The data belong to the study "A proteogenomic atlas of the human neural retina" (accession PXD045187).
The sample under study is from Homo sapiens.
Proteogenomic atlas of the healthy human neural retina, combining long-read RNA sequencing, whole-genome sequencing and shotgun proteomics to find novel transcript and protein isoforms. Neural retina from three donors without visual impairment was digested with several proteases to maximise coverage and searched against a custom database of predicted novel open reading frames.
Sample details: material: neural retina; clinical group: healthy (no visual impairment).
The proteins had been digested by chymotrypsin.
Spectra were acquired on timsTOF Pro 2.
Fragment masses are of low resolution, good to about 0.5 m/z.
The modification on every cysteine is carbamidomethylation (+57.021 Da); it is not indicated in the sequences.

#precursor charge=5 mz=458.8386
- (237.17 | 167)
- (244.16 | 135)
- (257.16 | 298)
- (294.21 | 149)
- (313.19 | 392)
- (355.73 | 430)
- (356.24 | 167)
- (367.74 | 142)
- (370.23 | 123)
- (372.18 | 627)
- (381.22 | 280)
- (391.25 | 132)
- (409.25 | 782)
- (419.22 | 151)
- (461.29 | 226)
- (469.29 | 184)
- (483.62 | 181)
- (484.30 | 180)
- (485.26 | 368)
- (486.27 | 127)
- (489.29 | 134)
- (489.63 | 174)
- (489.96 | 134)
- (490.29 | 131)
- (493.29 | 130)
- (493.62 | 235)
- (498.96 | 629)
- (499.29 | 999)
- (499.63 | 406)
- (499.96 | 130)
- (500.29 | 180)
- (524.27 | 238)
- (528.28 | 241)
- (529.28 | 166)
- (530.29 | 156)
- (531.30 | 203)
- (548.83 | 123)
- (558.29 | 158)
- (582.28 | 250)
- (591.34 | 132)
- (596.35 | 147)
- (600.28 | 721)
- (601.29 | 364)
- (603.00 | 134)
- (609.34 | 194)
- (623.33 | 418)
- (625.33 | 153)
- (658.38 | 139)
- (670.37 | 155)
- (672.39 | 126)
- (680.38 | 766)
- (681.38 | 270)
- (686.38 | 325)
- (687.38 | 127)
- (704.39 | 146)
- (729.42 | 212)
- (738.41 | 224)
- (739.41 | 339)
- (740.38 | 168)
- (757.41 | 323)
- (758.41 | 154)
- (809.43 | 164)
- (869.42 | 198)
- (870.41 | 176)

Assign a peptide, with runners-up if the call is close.
HKDFPIAKGERQSPVDIDTH
Probability: 0.99

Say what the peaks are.
ion	m/z
b13+++	499.29
y5	600.28
y3	372.18
b5++	313.19
y4	485.26
y5 iso1	601.29
y2	257.16
b3	381.22
y5-H2O	582.28
b4	528.28
b6	738.41
b8++	469.29
b7	809.43
b5	625.33
b12++	704.39
y4 iso1	486.27

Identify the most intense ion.
m/z 499.29 is assigned as b13+++, that is, the first 13 residues (HKDFPIAKGERQS), charge 3+.